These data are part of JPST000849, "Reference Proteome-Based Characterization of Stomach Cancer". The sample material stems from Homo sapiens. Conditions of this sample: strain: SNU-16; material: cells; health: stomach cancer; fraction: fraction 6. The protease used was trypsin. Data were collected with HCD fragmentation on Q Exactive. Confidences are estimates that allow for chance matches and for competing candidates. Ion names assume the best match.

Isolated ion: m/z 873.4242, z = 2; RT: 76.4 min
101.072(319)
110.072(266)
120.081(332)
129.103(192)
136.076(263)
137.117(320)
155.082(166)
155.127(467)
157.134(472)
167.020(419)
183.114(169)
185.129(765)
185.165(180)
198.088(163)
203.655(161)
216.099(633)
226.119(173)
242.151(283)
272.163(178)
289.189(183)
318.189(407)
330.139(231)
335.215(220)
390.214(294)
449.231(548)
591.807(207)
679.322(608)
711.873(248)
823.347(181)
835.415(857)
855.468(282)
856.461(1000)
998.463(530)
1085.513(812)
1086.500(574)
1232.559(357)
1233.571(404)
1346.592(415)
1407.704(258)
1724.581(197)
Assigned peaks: [(155.127, "y1 +K[Label:13C(6)15N(2)]"), (318.189, "y2 +Y"), (449.231, "y3 +M"), (679.322, "y5 +TE"), (835.415, "y7 +GV"), (998.463, "y8 +Y"), (1085.513, "y9 +S"), (1232.559, "y10 +F"), (1346.592, "y11 +N"), (185.129, "b2 +LA"), (272.163, "b3 +S"), (137.117, "y1-H2O"), (157.134, "a2"), (198.088, "int(SQ-H2O)"), (216.099, "int(SQ)"), (330.139, "int(SQN)"), (101.072, "Q immonium"), (120.081, "F immonium"), (136.076, "Y immonium"), (1233.571, "y10+i")]
Leading candidate: LASQNFSYGVTEMYK[Label:13C(6)15N(2)]
Match probability: 99%
Lower-ranked matches: none
Formula: C72[13C]6H116N16[15N]2O25S | Calculated monoisotopic mass: 1744.8222 Da | Precursor mass error: +6.7 ppm | Share of listed intensity explained: 62% | Bond coverage: 11 of 14 | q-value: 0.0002 | Organism: Homo sapiens